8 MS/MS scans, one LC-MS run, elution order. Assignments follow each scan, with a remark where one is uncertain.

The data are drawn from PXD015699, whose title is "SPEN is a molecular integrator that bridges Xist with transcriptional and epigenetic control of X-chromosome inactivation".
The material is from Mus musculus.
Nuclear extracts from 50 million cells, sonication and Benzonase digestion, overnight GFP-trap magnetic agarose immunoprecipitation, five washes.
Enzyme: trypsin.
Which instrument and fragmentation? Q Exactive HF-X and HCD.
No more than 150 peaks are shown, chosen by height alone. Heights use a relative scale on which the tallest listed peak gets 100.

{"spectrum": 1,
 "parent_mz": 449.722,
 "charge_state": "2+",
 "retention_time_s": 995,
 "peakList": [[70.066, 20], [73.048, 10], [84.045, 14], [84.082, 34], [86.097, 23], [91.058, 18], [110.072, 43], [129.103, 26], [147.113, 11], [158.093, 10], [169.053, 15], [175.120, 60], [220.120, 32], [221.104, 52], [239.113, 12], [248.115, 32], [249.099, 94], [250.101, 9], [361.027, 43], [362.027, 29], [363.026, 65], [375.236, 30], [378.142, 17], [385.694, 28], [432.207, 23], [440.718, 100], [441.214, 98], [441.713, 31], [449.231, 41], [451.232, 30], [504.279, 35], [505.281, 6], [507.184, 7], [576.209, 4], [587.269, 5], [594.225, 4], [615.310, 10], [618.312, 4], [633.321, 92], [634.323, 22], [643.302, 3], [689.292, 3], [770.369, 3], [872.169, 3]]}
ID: QHEESLR
Reliability: confident
Monoisotopic mass: 897.4304 Da
Fragment annotation:
84.045 → immonium E-H2O
86.097 → immonium L/I
110.072 → immonium H
158.093 → y(1)-NH3
175.120 → y(1)
248.115 → b(2)-H2O
249.099 → b(2)-NH3
250.101 → b(2)-NH3+i
375.236 → y(3)
378.142 → b(3)-NH3
385.694 → y(6)^2
440.718 → prec-H2O^2
441.214 → prec-NH3^2
441.713 → prec-NH3^2+i
504.279 → y(4)
505.281 → y(4)+i
507.184 → b(4)-NH3
615.310 → y(5)-H2O
633.321 → y(5)
634.323 → y(5)+i

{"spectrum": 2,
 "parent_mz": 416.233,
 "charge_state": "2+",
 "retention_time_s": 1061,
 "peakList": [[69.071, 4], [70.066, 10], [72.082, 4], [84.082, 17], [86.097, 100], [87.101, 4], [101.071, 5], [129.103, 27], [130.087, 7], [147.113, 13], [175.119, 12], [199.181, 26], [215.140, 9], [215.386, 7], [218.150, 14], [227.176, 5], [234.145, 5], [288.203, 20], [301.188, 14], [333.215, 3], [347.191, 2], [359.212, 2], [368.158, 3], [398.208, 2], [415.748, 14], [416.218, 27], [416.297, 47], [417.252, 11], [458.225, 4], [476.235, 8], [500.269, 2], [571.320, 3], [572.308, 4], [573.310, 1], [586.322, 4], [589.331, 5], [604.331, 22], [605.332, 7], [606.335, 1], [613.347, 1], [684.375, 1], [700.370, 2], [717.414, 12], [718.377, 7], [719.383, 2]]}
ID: no peptide assigned

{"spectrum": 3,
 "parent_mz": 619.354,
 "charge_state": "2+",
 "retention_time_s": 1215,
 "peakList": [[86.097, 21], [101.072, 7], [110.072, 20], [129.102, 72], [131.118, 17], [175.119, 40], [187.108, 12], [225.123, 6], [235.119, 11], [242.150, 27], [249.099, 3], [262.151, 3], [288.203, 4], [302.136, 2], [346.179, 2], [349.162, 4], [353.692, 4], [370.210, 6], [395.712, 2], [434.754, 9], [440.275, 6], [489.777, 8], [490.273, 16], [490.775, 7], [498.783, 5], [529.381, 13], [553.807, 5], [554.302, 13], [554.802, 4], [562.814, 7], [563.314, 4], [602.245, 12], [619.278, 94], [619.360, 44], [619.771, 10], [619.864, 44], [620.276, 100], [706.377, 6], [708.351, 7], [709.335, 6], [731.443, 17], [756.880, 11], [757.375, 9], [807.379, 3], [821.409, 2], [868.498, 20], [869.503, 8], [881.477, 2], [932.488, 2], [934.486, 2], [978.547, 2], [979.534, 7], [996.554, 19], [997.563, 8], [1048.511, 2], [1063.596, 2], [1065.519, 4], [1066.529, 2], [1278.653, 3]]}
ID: LQQHSDKIIR
Reliability: confident
Monoisotopic mass: 1236.6939 Da
Fragment annotation:
86.097 → immonium L/I
101.072 → immonium Q
110.072 → immonium H
175.119 → y(1)
225.123 → b(2)-NH3
242.150 → b(2)
288.203 → y(2)
370.210 → b(3)
434.754 → y(7)^2
489.777 → y(8)-H2O^2
490.273 → y(8)-NH3^2
490.775 → y(8)-NH3^2+i
498.783 → y(8)^2
529.381 → y(4)
553.807 → y(9)-H2O^2
554.302 → y(9)-NH3^2
554.802 → y(9)-NH3^2+i
562.814 → y(9)^2
563.314 → y(9)^2+i
709.335 → b(6)
731.443 → y(6)
868.498 → y(7)
869.503 → y(7)+i
932.488 → b(8)-H2O
978.547 → y(8)-H2O
979.534 → y(8)-NH3
996.554 → y(8)
997.563 → y(8)+i
1063.596 → b(9)

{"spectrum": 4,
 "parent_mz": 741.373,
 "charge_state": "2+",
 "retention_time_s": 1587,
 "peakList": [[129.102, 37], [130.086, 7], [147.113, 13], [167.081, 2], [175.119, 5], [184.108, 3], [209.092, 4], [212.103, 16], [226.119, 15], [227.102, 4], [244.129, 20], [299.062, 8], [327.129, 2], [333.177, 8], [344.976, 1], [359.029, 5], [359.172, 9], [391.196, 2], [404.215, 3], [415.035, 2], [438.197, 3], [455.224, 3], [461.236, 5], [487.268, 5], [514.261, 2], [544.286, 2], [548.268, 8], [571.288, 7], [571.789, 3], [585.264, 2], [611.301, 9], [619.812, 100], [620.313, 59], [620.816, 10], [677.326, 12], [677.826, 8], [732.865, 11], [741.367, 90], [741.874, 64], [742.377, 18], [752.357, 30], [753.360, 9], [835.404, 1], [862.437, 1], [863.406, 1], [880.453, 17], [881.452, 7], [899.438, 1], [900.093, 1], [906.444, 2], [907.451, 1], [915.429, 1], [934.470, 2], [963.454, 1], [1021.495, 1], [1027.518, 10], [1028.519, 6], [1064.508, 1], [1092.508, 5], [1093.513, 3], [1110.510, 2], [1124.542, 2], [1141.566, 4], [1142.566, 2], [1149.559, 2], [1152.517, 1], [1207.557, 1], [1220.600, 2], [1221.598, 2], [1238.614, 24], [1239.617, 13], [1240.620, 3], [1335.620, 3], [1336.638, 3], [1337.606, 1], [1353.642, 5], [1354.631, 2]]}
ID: KDPNFKGFSGAGEK
Reliability: confident
Monoisotopic mass: 1480.7310 Da
Fragment annotation:
129.102 → y(1)-H2O
130.086 → y(1)-NH3
147.113 → y(1)
184.108 → int. PN-CO
212.103 → int. PN
226.119 → b(2)-H2O
227.102 → b(2)-NH3
244.129 → b(2)
327.129 → int. DPN
333.177 → y(3)
359.172 → int. PNF
404.215 → y(4)
438.197 → b(4)-NH3
455.224 → b(4)
461.236 → y(5)
487.268 → int. PNFK
514.261 → y(10)^2
544.286 → int. PNFKG
548.268 → y(6)
571.288 → y(11)^2
571.789 → y(11)^2+i
585.264 → b(5)-NH3
611.301 → y(12)-NH3^2
619.812 → y(12)^2
620.313 → y(12)^2+i
620.816 → y(12)^2+2i
677.326 → y(13)^2
677.826 → y(13)^2+i
732.865 → prec-NH3^2
741.367 → prec^2
741.874 → prec^2+i
742.377 → prec^2+2i
752.357 → y(8)
753.360 → y(8)+i
862.437 → y(9)-H2O
880.453 → y(9)
881.452 → y(9)+i
934.470 → b(8)
1027.518 → y(10)
1028.519 → y(10)+i
1124.542 → y(11)-NH3
1141.566 → y(11)
1142.566 → y(11)+i
1149.559 → b(11)
1220.600 → y(12)-H2O
1221.598 → y(12)-H2O+i
1238.614 → y(12)
1239.617 → y(12)+i
1240.620 → y(12)+2i
1335.620 → b(13)
1353.642 → y(13)

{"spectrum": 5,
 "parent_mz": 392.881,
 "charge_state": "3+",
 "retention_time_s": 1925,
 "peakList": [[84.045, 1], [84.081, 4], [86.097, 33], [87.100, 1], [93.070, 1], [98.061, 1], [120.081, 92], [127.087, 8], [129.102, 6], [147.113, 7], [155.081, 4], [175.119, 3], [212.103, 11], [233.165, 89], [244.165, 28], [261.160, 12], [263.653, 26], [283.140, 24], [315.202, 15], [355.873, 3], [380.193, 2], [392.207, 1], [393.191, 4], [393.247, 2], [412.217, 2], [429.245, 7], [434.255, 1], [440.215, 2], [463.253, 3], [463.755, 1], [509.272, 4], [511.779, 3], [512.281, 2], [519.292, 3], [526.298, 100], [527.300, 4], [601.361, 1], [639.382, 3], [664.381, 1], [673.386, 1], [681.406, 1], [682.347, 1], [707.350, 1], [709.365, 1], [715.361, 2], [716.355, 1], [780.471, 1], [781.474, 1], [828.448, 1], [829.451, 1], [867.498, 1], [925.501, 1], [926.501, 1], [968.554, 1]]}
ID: GPPPLFQQHR
Reliability: fairly confident
Monoisotopic mass: 1175.6200 Da
Fragment annotation:
84.045 → immonium Q-NH3
86.097 → immonium L/I
87.100 → immonium L/I+i
120.081 → immonium F
127.087 → a(2)
155.081 → b(2)
175.119 → y(1)
463.253 → y(7)^2
463.755 → y(7)^2+i
511.779 → y(8)^2
512.281 → y(8)^2+i
715.361 → y(5)
828.448 → y(6)
829.451 → y(6)+i
925.501 → y(7)
926.501 → y(7)+i
Likely co-fragmented peptide: FLPNAPK/2 at m/z 393.73, with y(1) 147.113, y(2) 244.165, b(2) 261.160, y(3) 315.202, y(4) 429.245, y(5) 526.298, y(6) 639.382

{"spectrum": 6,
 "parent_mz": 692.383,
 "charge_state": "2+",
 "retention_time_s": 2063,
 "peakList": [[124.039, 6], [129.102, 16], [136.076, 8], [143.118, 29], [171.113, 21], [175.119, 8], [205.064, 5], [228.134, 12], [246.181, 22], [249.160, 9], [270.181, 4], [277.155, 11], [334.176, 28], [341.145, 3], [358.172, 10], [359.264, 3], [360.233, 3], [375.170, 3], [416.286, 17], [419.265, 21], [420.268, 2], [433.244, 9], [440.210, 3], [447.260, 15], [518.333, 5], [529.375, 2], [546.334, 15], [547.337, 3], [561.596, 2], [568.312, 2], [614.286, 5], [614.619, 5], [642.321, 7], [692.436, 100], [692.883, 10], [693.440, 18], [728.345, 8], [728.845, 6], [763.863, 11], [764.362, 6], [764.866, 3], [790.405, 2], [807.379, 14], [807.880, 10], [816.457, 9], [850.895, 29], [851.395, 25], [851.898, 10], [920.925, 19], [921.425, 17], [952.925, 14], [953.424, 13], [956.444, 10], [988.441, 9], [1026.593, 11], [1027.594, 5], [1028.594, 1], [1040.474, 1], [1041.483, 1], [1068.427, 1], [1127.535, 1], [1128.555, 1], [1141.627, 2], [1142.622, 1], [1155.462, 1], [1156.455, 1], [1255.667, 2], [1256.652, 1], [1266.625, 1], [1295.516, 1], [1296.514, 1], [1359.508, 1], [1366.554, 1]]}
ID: KNDPLPVSTVGTR
Reliability: fairly confident
Monoisotopic mass: 1382.7518 Da
Fragment annotation:
175.119 → y(1)
341.145 → b(3)-NH3
358.172 → b(3)
568.312 → b(5)
816.457 → y(8)
1026.593 → y(10)
1027.594 → y(10)+i
1028.594 → y(10)+2i
1141.627 → y(11)
1142.622 → y(11)+i
1255.667 → y(12)

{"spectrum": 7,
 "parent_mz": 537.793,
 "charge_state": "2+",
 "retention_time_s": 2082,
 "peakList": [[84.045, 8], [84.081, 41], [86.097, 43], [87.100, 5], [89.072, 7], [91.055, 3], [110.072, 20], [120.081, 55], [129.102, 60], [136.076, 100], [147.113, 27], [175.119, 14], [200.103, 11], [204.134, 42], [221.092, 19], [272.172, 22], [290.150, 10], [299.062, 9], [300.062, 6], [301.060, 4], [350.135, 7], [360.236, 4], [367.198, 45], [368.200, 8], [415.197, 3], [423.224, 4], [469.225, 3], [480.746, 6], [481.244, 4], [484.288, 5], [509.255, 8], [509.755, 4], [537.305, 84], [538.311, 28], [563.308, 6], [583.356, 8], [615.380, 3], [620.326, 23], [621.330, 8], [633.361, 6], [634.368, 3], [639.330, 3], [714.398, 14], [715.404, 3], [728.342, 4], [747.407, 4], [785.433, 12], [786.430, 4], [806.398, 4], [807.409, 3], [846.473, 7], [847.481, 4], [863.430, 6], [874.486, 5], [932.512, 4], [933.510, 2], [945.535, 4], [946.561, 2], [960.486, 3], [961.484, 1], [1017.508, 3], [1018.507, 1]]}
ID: AAFAMVTHVK
Reliability: confident
Monoisotopic mass: 1073.5692 Da
Fragment annotation:
84.081 → immonium K-NH3
110.072 → immonium H
120.081 → immonium F
129.102 → y(1)-H2O
147.113 → y(1)
290.150 → b(3)
469.225 → int. MVTH
484.288 → y(4)
583.356 → y(5)
714.398 → y(6)
715.404 → y(6)+i
785.433 → y(7)
786.430 → y(7)+i
Likely co-fragmented peptide: KVVNPLFEK/2 at m/z 537.32, with y(3) 423.224, y(5) 633.361, y(6) 747.407, y(7) 846.473, y(8) 945.535

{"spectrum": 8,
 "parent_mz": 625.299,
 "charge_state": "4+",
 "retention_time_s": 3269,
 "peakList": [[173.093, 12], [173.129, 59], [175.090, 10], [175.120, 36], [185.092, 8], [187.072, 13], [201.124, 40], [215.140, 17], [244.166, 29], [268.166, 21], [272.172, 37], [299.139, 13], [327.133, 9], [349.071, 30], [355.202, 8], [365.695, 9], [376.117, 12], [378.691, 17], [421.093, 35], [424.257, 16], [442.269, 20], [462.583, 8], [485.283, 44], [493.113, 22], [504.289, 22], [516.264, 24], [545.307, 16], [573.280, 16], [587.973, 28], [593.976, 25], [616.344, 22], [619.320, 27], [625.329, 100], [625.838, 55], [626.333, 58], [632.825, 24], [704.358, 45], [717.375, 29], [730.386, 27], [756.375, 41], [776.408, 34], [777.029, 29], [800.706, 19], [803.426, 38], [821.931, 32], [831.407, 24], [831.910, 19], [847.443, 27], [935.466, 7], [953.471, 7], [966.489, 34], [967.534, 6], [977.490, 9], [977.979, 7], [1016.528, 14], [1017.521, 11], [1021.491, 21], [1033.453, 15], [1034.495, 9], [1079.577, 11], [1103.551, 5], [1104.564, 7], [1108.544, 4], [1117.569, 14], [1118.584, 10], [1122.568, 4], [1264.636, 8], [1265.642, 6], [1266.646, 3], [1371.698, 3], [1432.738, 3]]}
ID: VAMEDYKDNPAFTFLHDKNSR
Reliability: confident
Monoisotopic mass: 2497.1696 Da
Fragment annotation:
175.120 → y(1)
327.133 → int. DNP
376.117 → int. MED
378.691 → y(6)^2
504.289 → y(4)
516.264 → y(13)^3
619.320 → y(5)
632.825 → y(10)^2
756.375 → y(6)
831.407 → y(14)^2
831.910 → y(14)^2+i
1016.528 → y(8)
1034.495 → y(17)^2
1117.569 → y(9)
1264.636 → y(10)
1265.642 → y(10)+i
1266.646 → y(10)+2i
1432.738 → y(12)